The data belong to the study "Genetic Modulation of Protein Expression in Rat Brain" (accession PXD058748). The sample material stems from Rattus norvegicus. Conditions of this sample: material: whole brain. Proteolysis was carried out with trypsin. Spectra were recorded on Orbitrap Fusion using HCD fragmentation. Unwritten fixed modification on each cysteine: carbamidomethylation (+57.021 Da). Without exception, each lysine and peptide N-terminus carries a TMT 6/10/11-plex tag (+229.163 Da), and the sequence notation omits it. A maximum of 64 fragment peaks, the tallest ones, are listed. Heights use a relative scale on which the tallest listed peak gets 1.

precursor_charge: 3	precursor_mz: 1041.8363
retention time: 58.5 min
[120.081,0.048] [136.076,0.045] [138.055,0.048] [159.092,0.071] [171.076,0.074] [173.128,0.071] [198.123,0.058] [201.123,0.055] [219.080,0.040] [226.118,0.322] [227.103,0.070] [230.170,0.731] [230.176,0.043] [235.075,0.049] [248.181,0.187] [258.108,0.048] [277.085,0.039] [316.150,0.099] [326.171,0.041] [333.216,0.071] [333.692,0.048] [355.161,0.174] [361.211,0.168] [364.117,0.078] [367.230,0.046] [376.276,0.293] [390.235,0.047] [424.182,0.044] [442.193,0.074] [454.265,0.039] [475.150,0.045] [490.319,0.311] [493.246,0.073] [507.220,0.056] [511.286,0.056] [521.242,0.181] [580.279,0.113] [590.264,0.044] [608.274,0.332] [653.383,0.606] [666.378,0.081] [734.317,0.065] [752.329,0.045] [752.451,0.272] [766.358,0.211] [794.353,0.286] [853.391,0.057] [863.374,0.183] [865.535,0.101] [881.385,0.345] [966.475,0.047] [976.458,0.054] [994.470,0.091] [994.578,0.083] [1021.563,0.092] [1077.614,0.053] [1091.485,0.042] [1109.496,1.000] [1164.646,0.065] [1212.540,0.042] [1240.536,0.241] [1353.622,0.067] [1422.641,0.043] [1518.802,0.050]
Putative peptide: MCSWSLDMLSTPQESM[+15.9949]ELVYNK
Match confidence: 99%
Alternatives: none found
Mods: oxidation on M16; Molecular formula: C129[13C]8H217N29[15N]2O43S4; Calculated monoisotopic mass: 3122.4838 Da; Precursor mass error: +1.0 ppm; Stretches of unproven order: S10-M16
Assigned peaks:
| m/z | ion |
|---|---|
| 136.076 | Y immonium |
| 159.092 | W immonium |
| 173.128 | int(SL-CO) |
| 198.123 | int(PQ-CO) |
| 201.123 | int(SL) |
| 226.118 | int(PQ) |
| 230.170 | intact tag |
| 235.075 | int(SM[+15.9949]) |
| 258.108 | int(QE) |
| 277.085 | int(M[+15.9949]E) |
| 316.150 | int(SLD) |
| 333.216 | a1 |
| 355.161 | int(PQE) |
| 361.211 | b1 |
| 364.117 | int(ESM[+15.9949]) |
| 376.276 | y1 |
| 442.193 | int(PQES) |
| 490.319 | y2 |
| 493.246 | a2 |
| 521.242 | b2 |
| 580.279 | a3 |
| 590.264 | b3-H2O |
| 608.274 | b3 |
| 653.383 | y3 |
| 752.451 | y4 |
| 766.358 | a4 |
| 794.353 | b4 |
| 853.391 | a5 |
| 863.374 | b5-H2O |
| 865.535 | y5 |
| 881.385 | b5 |
| 966.475 | a6 |
| 976.458 | b6-H2O |
| 994.470 | b6 |
| 994.578 | y6 |
| 1077.614 | y7-CH4SO |
| 1091.485 | b7-H2O |
| 1109.496 | b7 |
| 1164.646 | y8-CH4SO |
| 1212.540 | a8 |
| 1240.536 | b8 |
| 1353.622 | b9 |
| 1422.641 | b10-H2O |
| 1518.802 | y11-CH4SO |